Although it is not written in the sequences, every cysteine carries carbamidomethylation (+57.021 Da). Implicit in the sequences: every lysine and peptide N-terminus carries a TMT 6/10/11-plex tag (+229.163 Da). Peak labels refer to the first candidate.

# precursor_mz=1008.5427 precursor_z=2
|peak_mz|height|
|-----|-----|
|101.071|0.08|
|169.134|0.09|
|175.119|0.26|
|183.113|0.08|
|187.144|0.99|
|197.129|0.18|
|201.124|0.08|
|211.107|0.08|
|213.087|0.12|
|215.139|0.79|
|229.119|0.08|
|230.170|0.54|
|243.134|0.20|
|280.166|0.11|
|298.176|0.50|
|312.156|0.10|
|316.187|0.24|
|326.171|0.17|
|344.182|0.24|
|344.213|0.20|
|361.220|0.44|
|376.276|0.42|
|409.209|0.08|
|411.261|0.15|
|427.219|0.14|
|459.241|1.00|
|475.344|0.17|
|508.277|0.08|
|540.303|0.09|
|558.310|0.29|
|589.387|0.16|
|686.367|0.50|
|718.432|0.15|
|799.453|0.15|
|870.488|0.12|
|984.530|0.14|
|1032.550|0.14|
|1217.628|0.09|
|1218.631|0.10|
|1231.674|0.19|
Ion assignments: 175.119: y1; 361.220: y3; 1032.550: y9; 1217.628: y11; 344.213: b1; 459.241: b2; 558.310: b3; 686.367: b4; 799.453: b5; 870.488: b6; 984.530: b7; 540.303: b3-H2O; 101.071: Q immonium; 230.170: tag ion; 1218.631: y11 isotope
Peptide: NDVQIANPAFIQDSVR, confident, 99%
Modifications: only the fixed ones; Calculated monoisotopic mass: 2015.0639 Da; Precursor error: +3.4 ppm; Intensity explained: 43%; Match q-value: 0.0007; Protein: Protein mono-ADP-ribosyltransferase PARP4 (Parp4, E9PYK3); Observed mass: 2015.071 Da; Residues the ladder does not order: P8-D13, S14-V15

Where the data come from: Sample organism: Mus musculus. Conditions of this sample: strain: C57BL/6 background; material: tibialis anterior muscle; health: mixed: healthy and Duchenne muscular dystrophy models; multiplexed genotypes: wild type, mdx, mdx52 (3 mice each); fraction: IEF fraction 21. Enzyme used for proteolysis: trypsin. The spectra come from Q Exactive, and fragmentation was by HCD.